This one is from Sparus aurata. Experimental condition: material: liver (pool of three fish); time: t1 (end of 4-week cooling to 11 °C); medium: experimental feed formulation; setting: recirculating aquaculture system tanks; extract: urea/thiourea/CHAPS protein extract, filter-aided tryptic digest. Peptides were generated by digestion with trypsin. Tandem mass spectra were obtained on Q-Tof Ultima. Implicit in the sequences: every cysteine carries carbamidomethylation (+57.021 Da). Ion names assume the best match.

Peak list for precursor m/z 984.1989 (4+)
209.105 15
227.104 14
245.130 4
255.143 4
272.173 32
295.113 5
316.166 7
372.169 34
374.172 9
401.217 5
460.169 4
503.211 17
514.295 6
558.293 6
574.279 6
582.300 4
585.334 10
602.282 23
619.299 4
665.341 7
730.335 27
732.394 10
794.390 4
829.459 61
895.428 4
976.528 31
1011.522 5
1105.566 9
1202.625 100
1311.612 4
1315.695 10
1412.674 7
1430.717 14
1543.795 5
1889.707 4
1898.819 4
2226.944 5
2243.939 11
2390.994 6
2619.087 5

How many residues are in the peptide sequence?
The peptide has 33 residues.

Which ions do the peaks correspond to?
272.173 is y2, 401.217 is y3, 514.295 is y4, 585.334 is y5, 732.394 is y6, 829.459 is y7, 976.528 is y8, 1105.566 is y9, 1202.625 is y10, 1315.695 is y11, 1430.717 is y12, 1543.795 is y13, 209.105 is b2, 372.169 is b3, 503.211 is b4, 602.282 is b5, 730.335 is b6, 1011.522 is b9, 1311.612 is b11, 1412.674 is b12, 1898.819 is b16, 2243.939 is b19, 2390.994 is b20, 2619.087 is b22, 255.143 is y2-NH3, 2226.944 is b19-NH3, 574.279 is a5, 227.104 is int. PE, 245.130 is int. FP, 295.113 is int. YM, 316.166 is int. PFA, 374.172 is int. PEF, 558.293 is int. PFALE, 582.300 is int. PLAYH

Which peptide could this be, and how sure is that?
AHYMVQPLAYHTPDCNCQGFIDLPEFPFALEPR, probability 0.99